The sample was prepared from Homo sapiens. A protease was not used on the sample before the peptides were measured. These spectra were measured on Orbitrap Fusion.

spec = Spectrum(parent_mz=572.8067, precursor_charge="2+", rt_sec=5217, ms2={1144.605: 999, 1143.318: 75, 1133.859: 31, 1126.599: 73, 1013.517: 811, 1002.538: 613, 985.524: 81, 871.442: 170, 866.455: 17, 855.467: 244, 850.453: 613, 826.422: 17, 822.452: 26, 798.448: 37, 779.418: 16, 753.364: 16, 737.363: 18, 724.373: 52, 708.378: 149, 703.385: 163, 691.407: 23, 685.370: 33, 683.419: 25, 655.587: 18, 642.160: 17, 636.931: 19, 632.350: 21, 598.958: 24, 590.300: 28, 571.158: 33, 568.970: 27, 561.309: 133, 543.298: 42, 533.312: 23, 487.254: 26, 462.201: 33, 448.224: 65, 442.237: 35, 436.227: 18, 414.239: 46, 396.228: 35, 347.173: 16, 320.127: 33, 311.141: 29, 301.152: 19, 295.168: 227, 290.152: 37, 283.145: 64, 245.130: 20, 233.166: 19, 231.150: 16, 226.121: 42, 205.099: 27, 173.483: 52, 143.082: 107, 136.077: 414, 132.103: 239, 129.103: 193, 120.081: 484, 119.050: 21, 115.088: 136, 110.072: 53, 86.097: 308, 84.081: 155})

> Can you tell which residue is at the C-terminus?
The residue is leucine or isoleucine (L/I).

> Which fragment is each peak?
84.081: imm(K-NH3), 86.097: imm(L/I), 115.088: a2, 120.081: imm(F), 132.103: y1, 136.077: imm(Y), 143.082: b2, 205.099: int FG, 283.145: int FY-CO, 290.152: b3, 295.168: y2, 301.152: int GDK, 311.141: int FY, 320.127: int FGD, 347.173: b4, 414.239: int GDKI, 442.237: y3, 448.224: int FGDK, 462.201: b5, 590.300: b6, 683.419: y5, 685.370: b7-H2O, 703.385: b7, 798.448: y6, 850.453: b8, 855.467: y7, 985.524: a9, 1002.538: y8, 1013.517: b9

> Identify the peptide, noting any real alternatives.
AAFGDKIFYI 99%